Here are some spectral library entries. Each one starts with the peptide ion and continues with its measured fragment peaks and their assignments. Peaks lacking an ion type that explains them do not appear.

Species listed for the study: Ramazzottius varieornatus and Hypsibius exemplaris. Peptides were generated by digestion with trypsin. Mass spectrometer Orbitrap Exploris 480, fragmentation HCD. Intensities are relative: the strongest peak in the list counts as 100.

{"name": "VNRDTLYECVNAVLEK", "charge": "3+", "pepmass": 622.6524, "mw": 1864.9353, "peakList": [[265.118, 14, "YE-CO internal"], [276.159, 16, "y2"], [277.158, 9, "LY internal"], [285.157, 24, "VNA internal"], [293.113, 16, "YE internal"], [388.168, 16, "CVNA internal"], [389.240, 26, "y3"], [488.312, 18, "y4"], [558.300, 14, "a5"], [559.346, 20, "y5"], [586.296, 37, "b5"], [656.363, 13, "y6-NH3"], [671.389, 30, "a6"], [673.381, 65, "y6"], [699.382, 100, "b6"], [772.458, 19, "y7"], [862.441, 34, "b7"], [875.471, 51, "y8"], [991.472, 14, "b8"], [1004.513, 32, "y9"], [1094.497, 19, "b9"]]}
Match probability: 99%